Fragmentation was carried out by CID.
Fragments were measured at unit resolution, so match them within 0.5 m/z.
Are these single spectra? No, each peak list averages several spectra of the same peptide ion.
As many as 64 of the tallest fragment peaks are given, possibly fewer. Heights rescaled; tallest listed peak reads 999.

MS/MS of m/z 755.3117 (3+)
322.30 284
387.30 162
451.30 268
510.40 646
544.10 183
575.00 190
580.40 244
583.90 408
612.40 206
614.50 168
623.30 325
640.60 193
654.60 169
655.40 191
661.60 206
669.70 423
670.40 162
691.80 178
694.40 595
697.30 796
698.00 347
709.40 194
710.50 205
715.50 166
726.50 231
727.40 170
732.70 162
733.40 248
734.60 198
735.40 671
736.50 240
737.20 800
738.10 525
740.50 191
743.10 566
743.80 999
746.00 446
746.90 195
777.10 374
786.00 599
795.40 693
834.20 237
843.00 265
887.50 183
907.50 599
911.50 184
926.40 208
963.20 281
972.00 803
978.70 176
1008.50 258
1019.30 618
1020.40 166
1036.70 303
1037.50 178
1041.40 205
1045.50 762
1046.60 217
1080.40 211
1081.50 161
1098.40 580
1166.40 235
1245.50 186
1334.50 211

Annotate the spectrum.
322.30	y(2)
451.30	y(3)
510.40	b(9)++
575.00	b(10)-H2O++
580.40	y(4)
583.90	b(10)++
612.40	b(11)++
614.50	y(10)-H2O++
623.30	y(10)++
669.70	b(12)++
694.40	y(5)
726.50	b(13)-H2O++
735.40	b(13)++
786.00	b(14)++
795.40	y(6)
834.20	b(7) or b(15)-H2O++
843.00	b(15)++
907.50	b(16)++
911.50	y(15)++
926.40	y(7)
972.00	b(17)++
1019.30	b(9)
1020.40	b(9) M+1
1041.40	y(8)
1045.50	b(18)++
1098.40	y(9)
1166.40	b(10)
1245.50	y(10)

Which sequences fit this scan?
HGFTMEMNAFGDMTNEEFR
Match probability: 99%